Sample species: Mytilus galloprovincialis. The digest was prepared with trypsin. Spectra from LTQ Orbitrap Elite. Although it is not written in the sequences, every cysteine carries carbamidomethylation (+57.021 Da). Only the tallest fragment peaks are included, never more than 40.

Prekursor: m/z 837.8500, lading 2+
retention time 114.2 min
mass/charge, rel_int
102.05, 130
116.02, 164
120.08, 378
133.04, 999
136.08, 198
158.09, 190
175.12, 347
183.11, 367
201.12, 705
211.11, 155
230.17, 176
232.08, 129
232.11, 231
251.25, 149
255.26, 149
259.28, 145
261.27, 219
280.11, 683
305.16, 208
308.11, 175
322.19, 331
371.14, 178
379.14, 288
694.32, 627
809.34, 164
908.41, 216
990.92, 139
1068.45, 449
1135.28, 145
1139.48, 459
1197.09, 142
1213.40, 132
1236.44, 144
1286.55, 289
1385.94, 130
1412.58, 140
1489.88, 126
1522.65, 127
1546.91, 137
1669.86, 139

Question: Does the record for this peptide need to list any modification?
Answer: None to report.

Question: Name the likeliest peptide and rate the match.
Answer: EVCFACVDNEEFR
Confidence: secure

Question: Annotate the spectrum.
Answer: [(102.05, "a1"), (120.08, "Imm-F"), (133.04, "Imm-C(cam)"), (158.09, "y1-17"), (175.12, "y1"), (201.12, "a2"), (211.11, "b2-18"), (232.08, "int AC"), (280.11, "int CF-28"), (305.16, "y2-17"), (308.11, "int CF"), (322.19, "y2"), (371.14, "b3-18"), (379.14, "int CFA"), (694.32, "y5"), (809.34, "y6"), (908.41, "y7"), (1068.45, "y8"), (1139.48, "y9"), (1286.55, "y10")]